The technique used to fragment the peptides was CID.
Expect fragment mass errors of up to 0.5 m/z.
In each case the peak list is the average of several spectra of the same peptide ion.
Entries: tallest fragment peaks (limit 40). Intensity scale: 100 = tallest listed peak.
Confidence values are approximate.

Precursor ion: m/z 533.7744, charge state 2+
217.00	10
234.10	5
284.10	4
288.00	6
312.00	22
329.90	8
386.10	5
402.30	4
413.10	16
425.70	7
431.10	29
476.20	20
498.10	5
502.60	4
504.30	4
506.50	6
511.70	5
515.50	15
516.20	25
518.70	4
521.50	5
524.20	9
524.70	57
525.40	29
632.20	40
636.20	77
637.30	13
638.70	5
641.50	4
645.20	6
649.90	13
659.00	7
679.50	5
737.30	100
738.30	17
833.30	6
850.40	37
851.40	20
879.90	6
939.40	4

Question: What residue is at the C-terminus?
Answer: That is lysine (K).

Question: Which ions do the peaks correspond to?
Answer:
234.10: y2 +SK
636.20: y6
737.30: y7 +T
850.40: y8 +I
425.70: y8²⁺
476.20: y9²⁺ +T
217.00: b2 +DT
431.10: b4 +IT
288.00: y3-NH3
312.00: b3-H2O
413.10: b4-H2O
524.70: parent-H2O²⁺
637.30: y6+i
738.30: y7+i
851.40: y8+i

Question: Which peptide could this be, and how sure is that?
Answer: DTITPYAASK
How sure: 99%

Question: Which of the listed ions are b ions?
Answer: b2 and b4.

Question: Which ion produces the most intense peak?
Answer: m/z 737.30 is due to y7, that is, the last 7 residues (TPYAASK), charge 1+.

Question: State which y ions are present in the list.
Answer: y2, y6, y7, y8 and y9.